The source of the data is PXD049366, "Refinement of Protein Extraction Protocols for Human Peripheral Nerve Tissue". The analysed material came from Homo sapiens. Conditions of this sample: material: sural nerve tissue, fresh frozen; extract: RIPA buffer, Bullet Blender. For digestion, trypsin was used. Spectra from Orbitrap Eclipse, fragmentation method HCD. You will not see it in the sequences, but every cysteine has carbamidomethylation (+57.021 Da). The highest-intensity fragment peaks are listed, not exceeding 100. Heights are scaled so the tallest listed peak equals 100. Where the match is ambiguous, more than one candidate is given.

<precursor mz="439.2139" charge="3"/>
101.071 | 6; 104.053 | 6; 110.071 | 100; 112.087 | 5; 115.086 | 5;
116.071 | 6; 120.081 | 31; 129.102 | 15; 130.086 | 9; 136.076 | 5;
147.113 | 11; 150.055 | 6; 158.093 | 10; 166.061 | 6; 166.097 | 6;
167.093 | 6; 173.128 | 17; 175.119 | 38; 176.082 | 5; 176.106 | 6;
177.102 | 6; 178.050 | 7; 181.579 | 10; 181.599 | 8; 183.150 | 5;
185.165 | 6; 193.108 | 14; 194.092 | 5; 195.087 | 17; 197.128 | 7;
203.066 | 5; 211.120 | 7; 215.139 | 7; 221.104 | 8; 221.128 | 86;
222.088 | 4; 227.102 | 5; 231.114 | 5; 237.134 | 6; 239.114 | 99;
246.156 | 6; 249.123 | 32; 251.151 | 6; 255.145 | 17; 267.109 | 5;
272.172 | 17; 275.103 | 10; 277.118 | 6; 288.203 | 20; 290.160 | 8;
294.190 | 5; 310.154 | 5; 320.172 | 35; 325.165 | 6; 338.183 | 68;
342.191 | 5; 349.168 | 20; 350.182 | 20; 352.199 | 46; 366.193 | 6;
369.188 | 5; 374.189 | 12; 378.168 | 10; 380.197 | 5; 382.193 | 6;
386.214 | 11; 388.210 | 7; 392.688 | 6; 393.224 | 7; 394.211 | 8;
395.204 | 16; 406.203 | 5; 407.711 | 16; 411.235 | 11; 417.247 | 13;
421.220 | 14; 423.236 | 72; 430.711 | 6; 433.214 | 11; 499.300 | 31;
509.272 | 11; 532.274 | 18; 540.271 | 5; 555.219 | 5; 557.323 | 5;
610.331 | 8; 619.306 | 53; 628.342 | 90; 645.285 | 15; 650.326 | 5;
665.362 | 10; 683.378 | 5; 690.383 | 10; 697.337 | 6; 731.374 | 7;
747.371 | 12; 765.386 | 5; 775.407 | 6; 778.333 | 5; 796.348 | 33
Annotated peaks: 147.113 -> y1 | 697.337 -> y6 | 349.168 -> y6^2 | 392.688 -> y7^2 | 532.274 -> b5 | 619.306 -> b6 | 129.102 -> y1-18 | 130.086 -> y1-17 | 173.128 -> a2 | 433.214 -> precursor-18^3 | 104.053 -> M immonium | 110.071 -> H immonium
Leading candidate: ISVTMSDNSHPK, 25%
Precursor neutral mass: 1314.620 Da